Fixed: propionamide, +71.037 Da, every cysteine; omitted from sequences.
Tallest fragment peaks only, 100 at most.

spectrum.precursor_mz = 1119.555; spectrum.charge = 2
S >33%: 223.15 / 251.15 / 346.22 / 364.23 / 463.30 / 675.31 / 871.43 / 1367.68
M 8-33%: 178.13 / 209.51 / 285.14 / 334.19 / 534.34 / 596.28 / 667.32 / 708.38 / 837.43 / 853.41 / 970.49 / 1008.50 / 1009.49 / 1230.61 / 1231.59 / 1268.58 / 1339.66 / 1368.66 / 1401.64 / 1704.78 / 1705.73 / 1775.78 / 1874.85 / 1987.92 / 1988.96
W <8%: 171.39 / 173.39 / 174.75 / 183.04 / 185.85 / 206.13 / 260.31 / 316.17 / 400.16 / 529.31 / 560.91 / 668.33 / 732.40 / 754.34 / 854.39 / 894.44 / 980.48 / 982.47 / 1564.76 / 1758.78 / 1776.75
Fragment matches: 251.15 -> b2, 871.43 -> y8, 223.15 -> a2, 346.22 -> b3-H2O, 675.31 -> y6, 364.23 -> b3, 463.30 -> b4, 1367.68 -> b12, 1008.50 -> b9, 534.34 -> b5, 1230.61 -> y11, 1874.85 -> y17, 667.32 -> internal PVHFDA, 1987.92 -> y18, 596.28 -> internal PVHFD, 1268.58 -> b11, 334.19 -> internal PVH, 1775.78 -> y16, 1704.78 -> y15, 970.49 -> y9, 708.38 -> b6, 853.41 -> y8-H2O, 837.43 -> b7, 285.14 -> internal HF, 400.16 -> internal HFD, 894.44 -> b8, 1758.78 -> y16-NH3
Match: HIIVACEGNPYVPVHFDASV
Est. probability: 99%
Modified residues: only the fixed ones
Theoretical neutral mass: 2237.0939 Da
Explained intensity: 77%
Cleavages seen: 11 of 19
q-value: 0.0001
Measured neutral mass: 2237.095 Da
Residues whose order the peaks leave open: H1-I2, P10-Y11, P13-V14, H15-V20

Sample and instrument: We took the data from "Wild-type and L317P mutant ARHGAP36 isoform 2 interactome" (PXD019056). The origin of the sample is Mus musculus. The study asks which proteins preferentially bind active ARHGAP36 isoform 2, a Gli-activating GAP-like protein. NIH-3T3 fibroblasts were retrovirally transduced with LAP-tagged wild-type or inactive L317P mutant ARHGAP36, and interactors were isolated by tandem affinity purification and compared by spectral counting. Sample details: strain: NIH-3T3; material: fibroblast cells; treatment: retroviral transduction of ARHGAP36-LAP; time: 24 hours after transduction; medium: DMEM with 10% calf serum; extract: LAP tandem affinity purification (anti-GFP and S-protein beads), on-bead digest. The digest was prepared with trypsin.